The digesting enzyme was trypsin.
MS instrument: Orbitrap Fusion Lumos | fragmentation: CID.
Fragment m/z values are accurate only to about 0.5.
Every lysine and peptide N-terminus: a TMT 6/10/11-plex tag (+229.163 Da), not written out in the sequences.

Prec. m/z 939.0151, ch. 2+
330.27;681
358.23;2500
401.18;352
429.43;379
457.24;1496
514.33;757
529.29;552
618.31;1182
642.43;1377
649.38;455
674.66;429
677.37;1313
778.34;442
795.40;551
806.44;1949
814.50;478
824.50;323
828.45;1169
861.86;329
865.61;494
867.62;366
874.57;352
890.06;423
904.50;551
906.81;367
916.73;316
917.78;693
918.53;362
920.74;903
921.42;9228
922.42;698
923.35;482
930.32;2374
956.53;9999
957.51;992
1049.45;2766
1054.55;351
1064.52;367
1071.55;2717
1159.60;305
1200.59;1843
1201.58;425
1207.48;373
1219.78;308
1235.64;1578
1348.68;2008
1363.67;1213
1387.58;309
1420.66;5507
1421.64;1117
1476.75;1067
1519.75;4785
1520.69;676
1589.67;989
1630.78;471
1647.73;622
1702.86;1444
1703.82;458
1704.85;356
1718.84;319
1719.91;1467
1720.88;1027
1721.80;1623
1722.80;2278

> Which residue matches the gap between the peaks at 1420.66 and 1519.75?
The gap is 99.09, which matches valine (V), residue mass 99.07.

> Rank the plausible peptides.
1) QVGYEDQWLQLLR, firm

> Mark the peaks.
330.27 (a1) | 358.23 (b1) | 401.18 (y3) | 457.24 (b2) | 514.33 (b3) | 529.29 (y4) | 642.43 (y5) | 649.38 (a4) | 677.37 (b4) | 778.34 (a5) | 806.44 (b5) | 828.45 (y6) | 904.50 (b6-NH3) | 921.42 (b6) | 922.42 (b6 isotope) | 956.53 (y7) | 957.51 (y7 isotope) | 1049.45 (b7) | 1054.55 (y8-NH3) | 1071.55 (y8) | 1200.59 (y9) | 1201.58 (y9 isotope) | 1207.48 (a8) | 1235.64 (b8) | 1348.68 (b9) | 1363.67 (y10) | 1420.66 (y11) | 1421.64 (y11 isotope) | 1476.75 (b10) | 1519.75 (y12) | 1520.69 (y12 isotope) | 1589.67 (b11) | 1702.86 (b12) | 1703.82 (b12 isotope)

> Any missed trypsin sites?
Zero.

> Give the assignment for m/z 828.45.
It is y6 at m/z 828.45: the last 6 residues (WLQLLR), charge 1+.

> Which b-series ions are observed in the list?
b1, b2, b3, b4, b5, b6, b7, b8, b9, b10, b11 and b12.